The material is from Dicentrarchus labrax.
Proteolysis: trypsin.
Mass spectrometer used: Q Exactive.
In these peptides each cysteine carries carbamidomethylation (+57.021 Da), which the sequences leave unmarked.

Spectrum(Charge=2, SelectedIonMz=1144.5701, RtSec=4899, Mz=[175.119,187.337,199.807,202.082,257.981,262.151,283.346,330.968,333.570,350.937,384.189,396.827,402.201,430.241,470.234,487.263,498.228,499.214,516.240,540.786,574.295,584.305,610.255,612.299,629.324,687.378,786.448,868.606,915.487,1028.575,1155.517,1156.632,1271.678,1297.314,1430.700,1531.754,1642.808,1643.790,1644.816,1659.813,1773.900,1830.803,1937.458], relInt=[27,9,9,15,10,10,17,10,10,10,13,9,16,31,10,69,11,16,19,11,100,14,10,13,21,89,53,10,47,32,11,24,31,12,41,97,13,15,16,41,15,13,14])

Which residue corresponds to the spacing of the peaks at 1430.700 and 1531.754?
Taking the difference yields 101.054, in agreement with threonine (T), residue mass 101.048.

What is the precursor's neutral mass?
2287.126 Da, obtained as 2 × (m/z − 1.00728).

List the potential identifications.
ISNSNLQTCNQLEVLSGPASR
Match confidence: confident

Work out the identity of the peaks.
175.119: y1; 262.151: y2; 430.241: y4; 487.263: y5; 574.295: y6; 687.378: y7; 786.448: y8; 915.487: y9; 1028.575: y10; 1156.632: y11; 1430.700: y13; 1531.754: y14; 1659.813: y15; 402.201: b4; 516.240: b5; 629.324: b6; 470.234: y5-NH3; 384.189: b4-H2O; 498.228: b5-H2O; 499.214: b5-NH3; 612.299: b6-NH3; 202.082: int SN

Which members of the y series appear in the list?
y1, y2, y4, y5, y6, y7, y8, y9, y10, y11, y13, y14 and y15.

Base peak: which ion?
The annotation at m/z 574.295 is y6, which stands for the last 6 residues (SGPASR), charge 1+.

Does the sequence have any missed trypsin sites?
No.